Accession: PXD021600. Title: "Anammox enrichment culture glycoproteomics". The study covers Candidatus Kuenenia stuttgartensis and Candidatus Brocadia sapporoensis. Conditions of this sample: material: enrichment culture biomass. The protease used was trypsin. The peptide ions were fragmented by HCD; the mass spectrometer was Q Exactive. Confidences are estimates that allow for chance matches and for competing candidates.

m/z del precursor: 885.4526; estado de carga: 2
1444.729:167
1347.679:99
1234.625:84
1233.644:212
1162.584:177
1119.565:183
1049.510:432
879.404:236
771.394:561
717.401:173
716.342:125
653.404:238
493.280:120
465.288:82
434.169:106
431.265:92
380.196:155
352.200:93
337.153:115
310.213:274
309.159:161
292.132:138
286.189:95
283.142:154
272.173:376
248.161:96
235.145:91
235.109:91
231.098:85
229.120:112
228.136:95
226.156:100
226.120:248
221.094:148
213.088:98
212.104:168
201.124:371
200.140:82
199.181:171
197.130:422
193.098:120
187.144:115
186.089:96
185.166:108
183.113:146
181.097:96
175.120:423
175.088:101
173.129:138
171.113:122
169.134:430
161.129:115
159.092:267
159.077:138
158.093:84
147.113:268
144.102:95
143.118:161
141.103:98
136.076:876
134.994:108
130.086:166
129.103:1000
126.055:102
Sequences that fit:
* EVPPNALGLYSYYQR: 0.99
Modifications: none | Calculated monoisotopic mass: 1768.8784 Da | Precursor error: +6.9 ppm | Matched intensity: 35% | Cleavages seen: 8 of 14 | Protein's organism: Kuenenia stuttgartiensis | Residues the ladder does not order: E1-V2, A6-L7, G8-L9, S11-Q14
Fragment matches: {"136.076": "Y immonium", "771.394": "y13(2+)", "1049.510": "y8", "175.120": "y1", "201.124": "a2", "879.404": "y6", "1233.644": "y10", "1444.729": "y12", "309.159": "internal-PPN", "380.196": "internal-PPNA", "283.142": "internal-PNA", "716.342": "y5", "493.280": "internal-PPNAL", "229.120": "b2", "1347.679": "y11", "158.093": "y1-NH3"}